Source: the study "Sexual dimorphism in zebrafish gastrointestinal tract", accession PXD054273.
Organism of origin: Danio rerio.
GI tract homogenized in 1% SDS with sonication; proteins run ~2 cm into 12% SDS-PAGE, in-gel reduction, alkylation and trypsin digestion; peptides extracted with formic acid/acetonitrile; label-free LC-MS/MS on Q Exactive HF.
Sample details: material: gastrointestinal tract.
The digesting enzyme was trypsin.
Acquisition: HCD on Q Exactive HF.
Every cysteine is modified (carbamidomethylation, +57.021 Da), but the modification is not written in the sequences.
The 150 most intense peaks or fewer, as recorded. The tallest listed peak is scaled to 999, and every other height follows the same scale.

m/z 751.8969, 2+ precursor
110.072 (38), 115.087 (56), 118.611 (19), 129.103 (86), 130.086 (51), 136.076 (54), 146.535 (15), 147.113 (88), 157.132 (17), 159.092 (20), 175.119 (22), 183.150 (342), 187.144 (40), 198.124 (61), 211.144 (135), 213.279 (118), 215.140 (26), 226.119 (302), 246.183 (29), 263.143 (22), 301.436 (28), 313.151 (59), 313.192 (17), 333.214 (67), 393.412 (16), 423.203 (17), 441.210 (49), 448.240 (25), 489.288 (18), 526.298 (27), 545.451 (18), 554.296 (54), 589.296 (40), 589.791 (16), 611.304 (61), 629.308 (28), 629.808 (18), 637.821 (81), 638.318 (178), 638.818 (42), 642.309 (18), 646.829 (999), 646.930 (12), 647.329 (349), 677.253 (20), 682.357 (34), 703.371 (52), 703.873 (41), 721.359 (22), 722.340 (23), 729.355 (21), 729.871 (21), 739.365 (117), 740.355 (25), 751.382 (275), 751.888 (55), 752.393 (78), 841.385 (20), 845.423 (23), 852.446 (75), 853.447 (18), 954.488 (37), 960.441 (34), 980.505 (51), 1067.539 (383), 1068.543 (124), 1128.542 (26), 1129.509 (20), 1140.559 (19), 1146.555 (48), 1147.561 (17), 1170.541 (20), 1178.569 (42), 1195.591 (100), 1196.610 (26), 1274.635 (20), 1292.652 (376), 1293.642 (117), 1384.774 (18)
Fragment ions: [(147.11, "y1 +K"), (246.18, "y2 +V"), (333.21, "y3 +S"), (448.24, "y4 +D"), (611.30, "y5 +Y"), (739.37, "y6 +Q"), (852.45, "y7 +I"), (980.51, "y8 +Q"), (1067.54, "y9 +S"), (1195.59, "y10 +Q"), (1292.65, "y11 +P"), (646.83, "y11++"), (703.37, "y12++ +L"), (211.14, "b2 +PL"), (129.10, "y1-H2O"), (130.09, "y1-NH3"), (721.36, "y6-H2O"), (722.34, "y6-NH3"), (1178.57, "y10-NH3"), (589.30, "y10-H2O++"), (1274.64, "y11-H2O"), (637.82, "y11-H2O++"), (638.32, "y11-NH3++"), (183.15, "a2"), (198.12, "int(PQ-CO)"), (226.12, "int(PQ)"), (313.15, "int(PQS)"), (441.21, "int(PQSQ)"), (554.30, "int(PQSQI)"), (682.36, "int(PQSQIQ)"), (136.08, "Y immonium"), (638.82, "y11-NH3++ isotope"), (647.33, "y11++ isotope"), (703.87, "y12++ isotope"), (853.45, "y7 isotope"), (1068.54, "y9 isotope")]
Hits:
  PLPQSQIQYDSVK | very strong, 99%
Monoisotopic mass: 1501.7777 Da
Mass error: +1.1 ppm
Bond coverage: 12 of 12
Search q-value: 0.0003
Protein match: Sucrase-isomaltase, intestinal (si, A0AC58HWA7)
Organism: Danio rerio
Observed mass: 1501.779 Da
Peptide ends: one end was not made by the enzyme
Order taken from the database: none